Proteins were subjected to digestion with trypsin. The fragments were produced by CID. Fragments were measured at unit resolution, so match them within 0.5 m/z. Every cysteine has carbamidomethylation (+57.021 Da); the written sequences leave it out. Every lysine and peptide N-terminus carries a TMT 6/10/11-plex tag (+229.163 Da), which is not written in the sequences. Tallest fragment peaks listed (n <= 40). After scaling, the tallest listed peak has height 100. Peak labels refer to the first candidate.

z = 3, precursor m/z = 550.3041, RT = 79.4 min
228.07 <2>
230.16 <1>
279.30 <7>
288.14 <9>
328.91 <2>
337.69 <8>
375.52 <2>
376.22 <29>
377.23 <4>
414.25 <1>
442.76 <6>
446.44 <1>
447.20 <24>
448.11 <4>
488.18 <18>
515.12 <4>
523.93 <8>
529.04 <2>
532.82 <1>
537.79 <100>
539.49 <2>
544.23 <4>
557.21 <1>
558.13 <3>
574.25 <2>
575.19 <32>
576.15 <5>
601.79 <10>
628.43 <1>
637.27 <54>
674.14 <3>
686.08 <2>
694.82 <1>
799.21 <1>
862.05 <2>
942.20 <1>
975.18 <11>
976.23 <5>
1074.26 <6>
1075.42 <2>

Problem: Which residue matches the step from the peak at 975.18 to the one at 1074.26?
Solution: Gap of 99.08 observed, consistent with residue mass 99.07 for valine (V).

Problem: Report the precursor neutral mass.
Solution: With 1.00728 as the proton mass, (m/z − 1.00728) × 3 = 1647.890 Da.

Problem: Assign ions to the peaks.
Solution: 376.22 -> y1; 447.20 -> y2; 575.19 -> y3; 288.14 -> y3^2+; 337.69 -> y4^2+; 862.05 -> b5; 975.18 -> b6; 488.18 -> b6^2+; 1074.26 -> b7; 537.79 -> b7^2+; 601.79 -> b8^2+; 637.27 -> b9^2+; 558.13 -> y3-NH3; 544.23 -> precursor-H2O^3+; 377.23 -> y1 iso1; 448.11 -> y2 iso1; 576.15 -> y3 iso1; 976.23 -> b6 iso1; 1075.42 -> b7 iso1

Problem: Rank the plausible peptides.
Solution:
1) EIDDCLVQAK | 0.99

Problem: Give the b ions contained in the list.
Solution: b5, b6, b7, b8 and b9.

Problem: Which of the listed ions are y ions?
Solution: y1, y2, y3 and y4.

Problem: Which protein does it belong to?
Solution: Receptor expression-enhancing protein 1 (Reep1, Q8BGH4), residues 102 to 111.

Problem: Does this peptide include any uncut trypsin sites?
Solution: There are none.